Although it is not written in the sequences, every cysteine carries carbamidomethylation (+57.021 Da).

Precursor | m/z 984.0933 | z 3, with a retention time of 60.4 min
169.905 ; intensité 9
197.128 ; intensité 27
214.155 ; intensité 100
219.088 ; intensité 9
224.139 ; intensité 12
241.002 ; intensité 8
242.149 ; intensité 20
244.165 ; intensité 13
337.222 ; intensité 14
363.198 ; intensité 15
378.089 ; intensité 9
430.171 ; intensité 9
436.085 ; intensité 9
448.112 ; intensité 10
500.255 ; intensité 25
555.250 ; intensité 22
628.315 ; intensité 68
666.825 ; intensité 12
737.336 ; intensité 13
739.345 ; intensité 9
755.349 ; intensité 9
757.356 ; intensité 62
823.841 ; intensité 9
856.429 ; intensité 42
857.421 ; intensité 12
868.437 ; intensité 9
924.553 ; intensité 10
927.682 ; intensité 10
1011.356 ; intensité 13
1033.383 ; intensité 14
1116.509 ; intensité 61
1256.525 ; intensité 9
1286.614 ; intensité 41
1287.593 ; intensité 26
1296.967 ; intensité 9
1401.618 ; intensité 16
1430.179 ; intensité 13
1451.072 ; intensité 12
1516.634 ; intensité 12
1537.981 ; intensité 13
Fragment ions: y3+ +TSR 363.198; y4+ +H 500.255; y6+ +GA 628.315; y7+ +E 757.356; y8+ +V 856.429; y10+ +ME 1116.509; y12+ +GL 1286.614; b2+ +QI 242.149; y7-H2O+ 739.345; b2-H2O+ 224.139; b3-H2O+ 337.222; b7-NH3+ 755.349; b8-NH3+ 868.437; a2+ 214.155; internal GCC 378.089; internal CGDD 448.112
Interpretation: QILNSDTIGCCGDDN[Deamidated]GLMEVEGAHTSR
Probability correct: 0.85
Mods: deamidation on N15 | Calculated mass: 2949.2539 Da | Mass error: +1.4 ppm | Intensity explained: 62% | Bond coverage: 8 of 26 | Source protein: Protein virilizer homolog (VIRMA, Q69YN4) | Observed mass: 2949.258 Da | Order not shown by the fragments: Q1-I2, L3-N15, G16-L17, M18-E19, G22-A23, T25-R27

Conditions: The specimen is from Homo sapiens. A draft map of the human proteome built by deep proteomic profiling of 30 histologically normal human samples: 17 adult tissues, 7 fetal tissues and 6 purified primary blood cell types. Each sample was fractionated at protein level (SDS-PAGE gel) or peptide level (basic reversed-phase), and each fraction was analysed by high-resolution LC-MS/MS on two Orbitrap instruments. The sample: clinical group: histologically normal; time: adult; material: retina; extract: basic reversed-phase peptide fractionation; method: basic reversed-phase fractionation, LTQ Orbitrap Elite; fraction: 23. The peptides result from digestion with trypsin. Fragmentation: HCD.